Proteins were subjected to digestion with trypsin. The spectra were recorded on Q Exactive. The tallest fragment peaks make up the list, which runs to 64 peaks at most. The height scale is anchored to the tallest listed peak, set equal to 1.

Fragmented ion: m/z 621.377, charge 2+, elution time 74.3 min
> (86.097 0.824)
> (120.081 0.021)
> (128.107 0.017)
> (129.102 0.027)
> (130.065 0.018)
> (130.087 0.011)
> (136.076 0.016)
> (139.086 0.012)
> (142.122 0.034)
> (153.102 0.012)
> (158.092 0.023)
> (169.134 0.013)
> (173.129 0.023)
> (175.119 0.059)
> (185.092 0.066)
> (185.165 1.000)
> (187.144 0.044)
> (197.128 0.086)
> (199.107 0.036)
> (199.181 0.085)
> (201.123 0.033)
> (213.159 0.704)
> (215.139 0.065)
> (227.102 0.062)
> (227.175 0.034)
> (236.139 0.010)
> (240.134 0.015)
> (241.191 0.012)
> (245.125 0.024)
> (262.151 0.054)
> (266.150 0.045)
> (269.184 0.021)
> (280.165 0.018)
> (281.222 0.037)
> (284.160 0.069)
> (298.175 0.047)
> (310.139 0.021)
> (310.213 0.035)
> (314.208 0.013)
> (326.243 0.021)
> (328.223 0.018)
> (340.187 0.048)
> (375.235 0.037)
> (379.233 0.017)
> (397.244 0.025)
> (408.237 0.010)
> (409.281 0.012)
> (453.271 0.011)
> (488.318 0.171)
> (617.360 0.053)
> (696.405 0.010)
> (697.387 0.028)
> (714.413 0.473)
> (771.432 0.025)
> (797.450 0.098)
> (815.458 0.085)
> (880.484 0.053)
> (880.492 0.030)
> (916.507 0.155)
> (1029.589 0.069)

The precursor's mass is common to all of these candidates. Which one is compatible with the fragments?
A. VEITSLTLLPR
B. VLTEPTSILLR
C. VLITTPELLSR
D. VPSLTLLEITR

The peptide is VLITTPELLSR (C).

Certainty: confident
Assignments:
185.165 a2
86.097 immonium L/I
213.159 b2
714.413 y6
488.318 y4
916.507 y8
797.450 y7-H2O
197.128 internal IT-H2O
199.181 internal LI-CO
815.458 y7
1029.589 y9
215.139 internal IT
227.102 internal PE
175.119 y1
262.151 y2
617.360 y5
340.187 internal PEL
187.144 internal IT-CO
375.235 y3
199.107 internal TP
310.213 internal LIT-H2O
227.175 internal LI
201.123 internal LS
697.387 y6-NH3
245.125 y2-NH3
158.092 y1-NH3
173.129 internal LS-CO
326.243 b3
328.223 internal LIT
314.208 internal LLS
409.281 b4-H2O
453.271 internal PELL
696.405 y6-H2O
408.237 y7²⁺